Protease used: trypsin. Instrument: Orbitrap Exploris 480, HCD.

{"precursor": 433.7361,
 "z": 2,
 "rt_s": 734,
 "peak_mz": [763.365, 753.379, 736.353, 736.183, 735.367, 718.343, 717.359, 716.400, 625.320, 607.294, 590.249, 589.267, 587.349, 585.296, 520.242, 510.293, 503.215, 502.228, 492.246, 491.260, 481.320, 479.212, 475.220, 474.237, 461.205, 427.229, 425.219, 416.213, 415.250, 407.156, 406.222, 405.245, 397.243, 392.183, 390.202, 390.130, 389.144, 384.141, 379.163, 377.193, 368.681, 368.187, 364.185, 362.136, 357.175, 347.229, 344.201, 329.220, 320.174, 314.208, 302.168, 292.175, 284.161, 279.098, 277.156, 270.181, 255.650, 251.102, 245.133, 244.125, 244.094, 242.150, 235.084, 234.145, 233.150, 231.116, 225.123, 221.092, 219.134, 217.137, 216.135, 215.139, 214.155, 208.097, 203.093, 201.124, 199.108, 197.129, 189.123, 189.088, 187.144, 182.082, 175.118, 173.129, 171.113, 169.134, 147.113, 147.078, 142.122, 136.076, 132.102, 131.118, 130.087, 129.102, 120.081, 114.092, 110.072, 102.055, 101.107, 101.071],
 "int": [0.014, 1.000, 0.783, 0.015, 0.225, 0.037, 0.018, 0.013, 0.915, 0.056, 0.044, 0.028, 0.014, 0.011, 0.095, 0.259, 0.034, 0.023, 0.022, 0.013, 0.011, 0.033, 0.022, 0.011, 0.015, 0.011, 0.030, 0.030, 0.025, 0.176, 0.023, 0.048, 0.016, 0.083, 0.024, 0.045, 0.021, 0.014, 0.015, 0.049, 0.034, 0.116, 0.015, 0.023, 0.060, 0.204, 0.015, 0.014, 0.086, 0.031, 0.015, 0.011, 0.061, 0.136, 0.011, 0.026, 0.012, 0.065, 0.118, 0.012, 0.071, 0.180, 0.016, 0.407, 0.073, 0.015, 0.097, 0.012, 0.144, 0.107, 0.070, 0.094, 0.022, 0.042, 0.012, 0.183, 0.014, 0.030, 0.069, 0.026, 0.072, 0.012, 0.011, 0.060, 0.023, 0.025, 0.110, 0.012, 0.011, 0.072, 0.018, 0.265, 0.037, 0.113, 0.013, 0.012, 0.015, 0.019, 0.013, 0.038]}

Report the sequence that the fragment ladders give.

The uncharged mass of the precursor at m/z 433.7361 (2+) is 865.458 Da.

The y series is read from the C-terminus and starts from water plus a proton (19.018):
y1 147.113: +128.095 = K
y2 234.145: +87.032 = S
y3 347.229: +113.084 = L/I
y4 510.293: +163.064 = Y
y5 625.320: +115.027 = D
y6 753.379: +128.059 = Q
Subtracting the last y ion from MH+: 113.09 = L/I

Here is the b series, read from the N-terminus and starting from a proton (1.007):
b2 242.150: +241.143 = possibly L/I + Q
b3 357.175: +115.025 = D
b4 520.242: +163.067 = Y
What remains between the final b ion and the whole peptide (MH+, less water)? 328.21 = a gap that this step does not resolve

With a calculated mass of 865.455 Da, IQDYLSK is the matched peptide. The masses do not tell L from I, so that choice is not read from the ladders.

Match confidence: very strong, 99%
Explained peaks:
mz,ion
101.071,immonium Q
101.107,immonium K
129.102,y1-H2O+
130.087,y1-NH3+
136.076,immonium Y
147.113,y1+
173.129,int(LS-CO)
201.124,int(LS)
214.155,a2+
216.135,y2-H2O+
225.123,b2-NH3+
234.145,y2+
242.150,b2+
244.094,int(QD)
251.102,int(DY-CO)
255.650,y4++
277.156,int(YL)
279.098,int(DY)
329.220,y3-H2O+
347.229,y3+
357.175,b3+
364.185,int(YLS)
368.187,y6-H2O++
368.681,y6-NH3++
377.193,y6++
392.183,int(DYL)
407.156,int(QDY)
425.219,precursor-NH3++
479.212,int(DYLS)
492.246,a4+
502.228,b4-H2O+
503.215,b4-NH3+
510.293,y4+
520.242,b4+
625.320,y5+
735.367,y6-H2O+
736.353,y6-NH3+
753.379,y6+